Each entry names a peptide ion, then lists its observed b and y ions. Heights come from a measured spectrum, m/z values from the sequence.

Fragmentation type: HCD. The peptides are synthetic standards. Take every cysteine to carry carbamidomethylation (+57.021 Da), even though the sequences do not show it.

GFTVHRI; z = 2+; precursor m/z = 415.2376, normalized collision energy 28
132.102 Th / 10 y1
205.097 Th / 30 b2
262.669 Th / 11 y4 2+
288.203 Th / 15 y2
306.145 Th / 23 b3
313.193 Th / 48 y5 2+
349.690 Th / 15 b6 2+
386.727 Th / 14 y6 2+
425.262 Th / 77 y3
524.330 Th / 47 y4
625.378 Th / 100 y5
698.373 Th / 4 b6

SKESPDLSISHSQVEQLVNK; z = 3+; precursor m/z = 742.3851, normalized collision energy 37
147.113 Th / 36 y1
216.134 Th / 76 b2
261.156 Th / 100 y2
345.177 Th / 49 b3
360.224 Th / 28 y3
432.209 Th / 24 b4
473.308 Th / 14 y4
591.317 Th / 6 y10 2+
601.367 Th / 10 y5
634.833 Th / 8 y11 2+
644.289 Th / 6 b6
698.839 Th / 10 b13 2+
730.409 Th / 18 y6
734.891 Th / 8 y13 2+
748.373 Th / 9 b14 2+
757.373 Th / 7 b7
791.433 Th / 7 y14 2+
812.894 Th / 12 b15 2+
829.478 Th / 9 y7
844.405 Th / 7 b8
876.924 Th / 6 b16 2+
897.473 Th / 14 y16 2+
933.466 Th / 4 b17 2+
940.989 Th / 7 y17 2+
957.536 Th / 9 y8
1005.511 Th / 4 y18 2+
1044.568 Th / 22 y9
1181.627 Th / 14 y10
1268.659 Th / 16 y11
1468.775 Th / 5 y13

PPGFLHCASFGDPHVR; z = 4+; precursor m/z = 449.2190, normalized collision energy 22
206.127 Th / 2 y3 2+
254.653 Th / 100 y4 2+
274.187 Th / 3 y2
325.176 Th / 2 b6 2+
405.192 Th / 2 b7 2+
411.246 Th / 5 y3
440.710 Th / 2 b8 2+
457.728 Th / 2 y8 2+
484.226 Th / 5 b9 2+
508.299 Th / 2 y4
512.287 Th / 2 b5
533.921 Th / 1 y14 3+
566.272 Th / 11 y15 3+
573.261 Th / 2 y10 2+
586.271 Th / 2 b11 2+
643.785 Th / 76 b12 2+
649.346 Th / 3 b6
880.413 Th / 1 b8

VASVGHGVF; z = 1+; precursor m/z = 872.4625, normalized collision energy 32
258.145 Th / 10 b3
459.235 Th / 70 y4
516.257 Th / 58 y5
551.294 Th / 60 b6
608.315 Th / 100 b7
615.325 Th / 16 y6
702.357 Th / 22 y7
707.383 Th / 65 b8
773.394 Th / 7 y8

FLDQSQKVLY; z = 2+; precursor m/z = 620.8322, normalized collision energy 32
182.081 Th / 81 y1
261.160 Th / 68 b2
295.165 Th / 71 y2
376.187 Th / 32 b3
394.234 Th / 2 y3
424.219 Th / 14 b7 2+
433.243 Th / 1 y7 2+
473.753 Th / 8 b8 2+
504.245 Th / 17 b4
522.329 Th / 25 y4
530.295 Th / 2 b9 2+
591.277 Th / 13 b5
650.387 Th / 8 y5
719.336 Th / 24 b6
737.419 Th / 23 y6
847.431 Th / 44 b7
865.478 Th / 10 y7
946.499 Th / 100 b8
980.505 Th / 47 y8
1059.583 Th / 20 b9
1093.589 Th / 7 y9

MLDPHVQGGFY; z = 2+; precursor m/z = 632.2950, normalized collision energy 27
182.081 Th / 100 y1
245.132 Th / 21 b2
329.150 Th / 49 y2
360.159 Th / 14 b3
468.224 Th / 5 b9 2+
541.758 Th / 7 b10 2+
571.251 Th / 12 y5
594.270 Th / 7 b5
670.320 Th / 3 y6
693.339 Th / 18 b6
807.378 Th / 13 y7
821.397 Th / 17 b7
878.419 Th / 7 b8
904.431 Th / 63 y8
935.440 Th / 55 b9
1019.458 Th / 33 y9
1082.509 Th / 56 b10
1132.542 Th / 11 y10

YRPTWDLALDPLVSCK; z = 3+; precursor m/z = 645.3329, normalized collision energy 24
147.113 Th / 2 y1
307.143 Th / 4 y2
320.172 Th / 8 b2
352.194 Th / 61 y6 2+
394.175 Th / 24 y3
409.707 Th / 11 y7 2+
410.193 Th / 10 b6 2+
466.250 Th / 4 y8 2+
466.735 Th / 33 b7 2+
493.244 Th / 18 y4
501.768 Th / 2 y9 2+
502.253 Th / 70 b8 2+
518.272 Th / 3 b4
558.310 Th / 1 y10 2+
558.795 Th / 18 b9 2+
606.328 Th / 8 y5
616.309 Th / 14 b10 2+
664.835 Th / 4 b11 2+
703.381 Th / 100 y6
721.377 Th / 1 b12 2+
770.912 Th / 2 b13 2+
818.408 Th / 58 y7
819.378 Th / 38 b6
931.492 Th / 36 y8
932.462 Th / 36 b7
1002.529 Th / 14 y9
1003.500 Th / 52 b8
1115.613 Th / 2 y10
1116.584 Th / 7 b9
1231.611 Th / 18 b10

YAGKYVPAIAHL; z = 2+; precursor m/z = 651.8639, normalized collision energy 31
235.108 Th / 21 b2
269.161 Th / 100 y2
292.129 Th / 13 b3
340.198 Th / 35 y3
420.224 Th / 22 b4
453.282 Th / 6 y4
482.269 Th / 7 b9 2+
506.303 Th / 7 y9 2+
517.787 Th / 3 b10 2+
534.814 Th / 12 y10 2+
570.332 Th / 13 y11 2+
583.287 Th / 26 b5
586.317 Th / 14 b11 2+
621.372 Th / 90 y6
682.356 Th / 36 b6
720.440 Th / 28 y7
850.446 Th / 6 b8
883.504 Th / 38 y8
963.530 Th / 9 b9
1034.567 Th / 32 b10
1068.620 Th / 8 y10

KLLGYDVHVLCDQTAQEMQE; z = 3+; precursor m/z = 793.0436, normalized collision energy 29
148.060 Th / 83 y1
242.186 Th / 15 b2
276.119 Th / 100 y2
355.270 Th / 17 b3
407.159 Th / 17 y3
463.758 Th / 13 b8 2+
575.355 Th / 11 b5
649.850 Th / 19 b11 2+
690.382 Th / 19 b6
707.363 Th / 36 b12 2+
771.393 Th / 51 b13 2+
789.451 Th / 15 b7
821.917 Th / 49 b14 2+
857.435 Th / 64 b15 2+
921.464 Th / 62 b16 2+
985.986 Th / 74 b17 2+
1025.578 Th / 26 b9
1138.662 Th / 17 b10

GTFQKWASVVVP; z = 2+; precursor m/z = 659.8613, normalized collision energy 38
116.071 Th / 100 y1
215.139 Th / 28 y2
314.207 Th / 17 y3
413.276 Th / 7 y4
434.203 Th / 8 b4
562.298 Th / 9 b5
748.378 Th / 12 b6
819.415 Th / 14 b7
906.447 Th / 27 b8
1005.515 Th / 40 b9
1104.584 Th / 14 b10

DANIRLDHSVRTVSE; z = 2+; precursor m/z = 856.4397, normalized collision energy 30
187.071 Th / 1 b2
235.092 Th / 2 y2
301.114 Th / 6 b3
414.198 Th / 2 b4
468.238 Th / 1 b8 2+
511.754 Th / 3 b9 2+
561.289 Th / 2 b10 2+
570.299 Th / 7 b5
591.310 Th / 3 y5
639.339 Th / 10 b11 2+
649.844 Th / 2 y11 2+
683.383 Th / 9 b6
689.863 Th / 2 b12 2+
690.378 Th / 4 y6
706.386 Th / 3 y12 2+
739.397 Th / 4 b13 2+
763.408 Th / 3 y13 2+
777.410 Th / 5 y7
782.913 Th / 10 b14 2+
798.410 Th / 86 b7
798.926 Th / 100 y14 2+
914.469 Th / 83 y8
935.469 Th / 3 b8
1022.501 Th / 2 b9
1029.496 Th / 5 y9
1121.570 Th / 3 b10
1142.580 Th / 7 y10

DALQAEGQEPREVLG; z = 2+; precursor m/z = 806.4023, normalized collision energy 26
187.071 Th / 34 b2
189.123 Th / 17 y2
288.192 Th / 1 y3
300.155 Th / 58 b3
400.219 Th / 3 y7 2+
428.214 Th / 36 b4
499.251 Th / 44 b5
573.336 Th / 5 y5
598.289 Th / 2 b11 2+
628.294 Th / 23 b6
656.828 Th / 16 y12 2+
662.810 Th / 24 b12 2+
670.388 Th / 100 y6
685.315 Th / 9 b7
712.344 Th / 16 b13 2+
713.370 Th / 10 y13 2+
768.886 Th / 7 b14 2+
799.431 Th / 31 y7
813.374 Th / 8 b8
927.489 Th / 15 y8
942.416 Th / 18 b9
984.511 Th / 77 y9
1113.553 Th / 62 y10
1184.591 Th / 76 y11
1195.570 Th / 1 b11
1312.649 Th / 15 y12
1324.613 Th / 4 b12
1423.681 Th / 5 b13

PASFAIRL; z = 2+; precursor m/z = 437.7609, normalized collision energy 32
132.102 Th / 5 y1
169.097 Th / 35 b2
256.129 Th / 12 b3
288.203 Th / 4 y2
372.214 Th / 3 b7 2+
401.287 Th / 5 y3
472.324 Th / 18 y4
619.393 Th / 19 y5
706.425 Th / 100 y6
777.462 Th / 96 y7

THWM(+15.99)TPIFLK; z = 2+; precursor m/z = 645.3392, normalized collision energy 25
147.113 Th / 16 y1
239.114 Th / 99 b2
260.197 Th / 12 y2
407.265 Th / 8 y3
425.193 Th / 17 b3
526.286 Th / 4 y8 2+
572.229 Th / 5 b4
594.815 Th / 27 y9 2+
617.402 Th / 8 y5
673.276 Th / 5 b5
718.450 Th / 10 y6
865.485 Th / 15 y7
883.413 Th / 11 b7
1030.481 Th / 17 b8
1051.564 Th / 100 y8
1143.566 Th / 8 b9